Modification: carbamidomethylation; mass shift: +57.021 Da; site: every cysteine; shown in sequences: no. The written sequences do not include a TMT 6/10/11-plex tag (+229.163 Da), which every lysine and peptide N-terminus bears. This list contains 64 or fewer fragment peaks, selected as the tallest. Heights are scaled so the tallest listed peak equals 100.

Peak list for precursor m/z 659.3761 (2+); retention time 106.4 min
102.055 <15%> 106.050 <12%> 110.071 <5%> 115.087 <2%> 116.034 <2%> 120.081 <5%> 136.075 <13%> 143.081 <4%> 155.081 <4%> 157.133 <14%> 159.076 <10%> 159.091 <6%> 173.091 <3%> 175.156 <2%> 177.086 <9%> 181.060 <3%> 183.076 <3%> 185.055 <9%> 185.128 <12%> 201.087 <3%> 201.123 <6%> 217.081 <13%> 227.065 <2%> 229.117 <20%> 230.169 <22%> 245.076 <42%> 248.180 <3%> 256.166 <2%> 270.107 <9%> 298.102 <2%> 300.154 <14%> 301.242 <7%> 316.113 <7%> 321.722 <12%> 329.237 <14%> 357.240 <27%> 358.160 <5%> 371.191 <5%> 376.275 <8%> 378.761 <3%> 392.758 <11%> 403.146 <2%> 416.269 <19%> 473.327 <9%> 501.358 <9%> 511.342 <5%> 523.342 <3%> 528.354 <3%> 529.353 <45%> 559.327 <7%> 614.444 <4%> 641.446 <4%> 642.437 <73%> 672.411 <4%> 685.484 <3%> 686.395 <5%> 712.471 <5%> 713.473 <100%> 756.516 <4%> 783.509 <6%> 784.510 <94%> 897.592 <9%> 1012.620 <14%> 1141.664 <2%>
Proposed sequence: VSILAAIDEAS
Reliability: 99%
Elemental formula: C55[13C]4H101N12[15N]O20
Calculated monoisotopic mass: 1316.7390 Da
Precursor error: -1.1 ppm
From protein: Apolipoprotein A-I (APOA1, P15497)
Residues: 249-259
Organism: Bos taurus
Matched peaks:
102.055 <15%>[Imm-E] 106.050 <12%>[y1] 110.071 <5%>[?] 115.087 <2%>[internal AA-CO] 116.034 <2%>[?] 120.081 <5%>[?] 136.075 <13%>[?] 143.081 <4%>[internal AA] 155.081 <4%>[?] 157.133 <14%>[internal LA-CO] 159.076 <10%>[y2-H2O] 159.091 <6%>[?] 173.091 <3%>[internal EA-CO] 175.156 <2%>[?] 177.086 <9%>[y2] 181.060 <3%>[?] 183.076 <3%>[internal EA-H2O] 185.055 <9%>[?] 185.128 <12%>[internal LA] 201.087 <3%>[internal EA] 201.123 <6%>[internal SI] 217.081 <13%>[internal DE-CO] 227.065 <2%>[internal DE-H2O] 229.117 <20%>[internal ID] 230.169 <22%>[tag ion] 245.076 <42%>[internal DE] 248.180 <3%>[?] 256.166 <2%>[internal LAA] 270.107 <9%>[?] 298.102 <2%>[internal DEA-H2O] 300.154 <14%>[internal AID] 301.242 <7%>[a1] 316.113 <7%>[internal DEA] 321.722 <12%>[?] 329.237 <14%>[b1] 357.240 <27%>[?] 358.160 <5%>[internal IDE] 371.191 <5%>[internal AAID] 376.275 <8%>[?] 378.761 <3%>[?] 392.758 <11%>[?] 403.146 <2%>[y4-H2O] 416.269 <19%>[b2] 473.327 <9%>[?] 501.358 <9%>[a3] 511.342 <5%>[b3-H2O] 523.342 <3%>[?] 528.354 <3%>[?] 529.353 <45%>[b3] 559.327 <7%>[?] 614.444 <4%>[a4] 641.446 <4%>[?] 642.437 <73%>[b4] 672.411 <4%>[?] 685.484 <3%>[?] 686.395 <5%>[?] 712.471 <5%>[?] 713.473 <100%>[b5] 756.516 <4%>[a6] 783.509 <6%>[?] 784.510 <94%>[b6] 897.592 <9%>[b7] 1012.620 <14%>[b8] 1141.664 <2%>[b9]

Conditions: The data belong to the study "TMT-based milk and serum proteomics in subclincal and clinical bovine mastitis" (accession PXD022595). Organism of origin: Bos taurus. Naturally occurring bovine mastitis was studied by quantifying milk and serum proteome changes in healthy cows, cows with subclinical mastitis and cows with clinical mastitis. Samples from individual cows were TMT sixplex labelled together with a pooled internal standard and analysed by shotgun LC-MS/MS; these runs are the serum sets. Conditions of this sample: material: serum. Protein digestion was performed with trypsin. Instrument of acquisition: Q Exactive.